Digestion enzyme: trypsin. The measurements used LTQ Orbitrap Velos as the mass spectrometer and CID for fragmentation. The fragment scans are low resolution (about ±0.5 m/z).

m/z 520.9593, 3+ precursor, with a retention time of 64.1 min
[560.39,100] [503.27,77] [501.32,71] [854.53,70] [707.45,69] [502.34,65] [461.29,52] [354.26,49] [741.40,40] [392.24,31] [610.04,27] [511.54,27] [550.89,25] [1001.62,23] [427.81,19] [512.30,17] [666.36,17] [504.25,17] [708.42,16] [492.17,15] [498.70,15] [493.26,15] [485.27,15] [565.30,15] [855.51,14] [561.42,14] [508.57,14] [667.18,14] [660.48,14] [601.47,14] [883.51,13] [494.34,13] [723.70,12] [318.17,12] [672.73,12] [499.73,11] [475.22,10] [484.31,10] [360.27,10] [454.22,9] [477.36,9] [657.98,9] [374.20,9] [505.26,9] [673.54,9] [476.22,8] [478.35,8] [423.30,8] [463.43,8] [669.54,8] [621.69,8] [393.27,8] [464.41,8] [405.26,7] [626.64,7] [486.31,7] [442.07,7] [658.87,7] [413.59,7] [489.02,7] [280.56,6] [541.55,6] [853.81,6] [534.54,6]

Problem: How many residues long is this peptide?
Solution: It has 14 residues.

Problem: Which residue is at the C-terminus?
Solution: Lysine, K.

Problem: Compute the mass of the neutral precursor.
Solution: The expression (m/z − 1.00728) × 3 evaluates to 1559.856 Da.

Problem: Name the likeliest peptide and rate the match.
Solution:
1. LQLVGDDLFVTNVK (prob. 99%)

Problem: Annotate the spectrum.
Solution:
354.26: y6++
360.27: y3
427.81: b8++
461.29: y4
501.32: b9++
550.89: b10++
560.39: y5
561.42: y5 M+1
601.47: b11++
660.48: y12++
707.45: y6
708.42: y6 M+1
741.40: b7
854.53: b8
855.51: b8 M+1
1001.62: b9

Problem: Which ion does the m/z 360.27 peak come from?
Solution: m/z: 360.27 | Ion: y3 | Description: the last 3 residues (NVK), charge 1+

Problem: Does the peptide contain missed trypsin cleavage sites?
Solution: There are none.

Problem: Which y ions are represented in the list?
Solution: y3, y4, y5, y6 and y12.